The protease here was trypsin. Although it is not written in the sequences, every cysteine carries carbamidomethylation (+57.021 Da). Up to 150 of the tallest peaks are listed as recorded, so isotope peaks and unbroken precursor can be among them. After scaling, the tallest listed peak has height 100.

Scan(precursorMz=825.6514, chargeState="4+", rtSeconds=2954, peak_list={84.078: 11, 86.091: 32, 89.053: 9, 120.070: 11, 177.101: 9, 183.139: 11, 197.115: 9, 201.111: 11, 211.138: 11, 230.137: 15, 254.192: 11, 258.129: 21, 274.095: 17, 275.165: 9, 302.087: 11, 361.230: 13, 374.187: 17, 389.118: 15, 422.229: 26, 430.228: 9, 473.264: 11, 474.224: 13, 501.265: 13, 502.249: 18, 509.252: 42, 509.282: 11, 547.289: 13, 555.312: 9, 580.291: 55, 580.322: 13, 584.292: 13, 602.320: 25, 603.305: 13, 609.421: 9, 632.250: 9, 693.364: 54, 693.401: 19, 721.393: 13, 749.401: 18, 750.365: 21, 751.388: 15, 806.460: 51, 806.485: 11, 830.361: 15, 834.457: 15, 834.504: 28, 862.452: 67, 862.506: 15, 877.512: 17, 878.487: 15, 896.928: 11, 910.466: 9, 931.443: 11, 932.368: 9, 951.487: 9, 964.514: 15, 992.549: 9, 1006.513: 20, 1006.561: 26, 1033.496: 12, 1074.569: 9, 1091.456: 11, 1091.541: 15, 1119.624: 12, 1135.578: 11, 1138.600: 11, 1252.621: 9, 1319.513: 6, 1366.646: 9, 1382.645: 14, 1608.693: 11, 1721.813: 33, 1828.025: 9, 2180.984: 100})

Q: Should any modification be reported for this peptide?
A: Nope.

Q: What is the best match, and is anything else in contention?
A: RVSSATFITGDDDKDLASADDIEALIASFGAK 99%

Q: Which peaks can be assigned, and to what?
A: 84.078 = imm. K-NH3 | 275.165 = y3 | 422.229 = y4 | 430.228 = b4 | 473.264 = b9-H2O(2+) | 501.265 = b5 | 502.249 = b10-NH3(2+) | 509.282 = y5 | 580.322 = y6 | 584.292 = b6-H2O | 602.320 = b6 | 693.401 = y7 | 721.393 = a7 | 749.401 = b7 | 806.485 = y8 | 862.452 = b8 | 877.512 = y9 | 896.928 = b17(2+) | 931.443 = b18-H2O(2+) | 1006.561 = y10 | 1033.496 = b20(2+) | 1119.624 = y11 | 1135.578 = b11 | 1608.693 = b15 | 1721.813 = b16 | 2180.984 = b21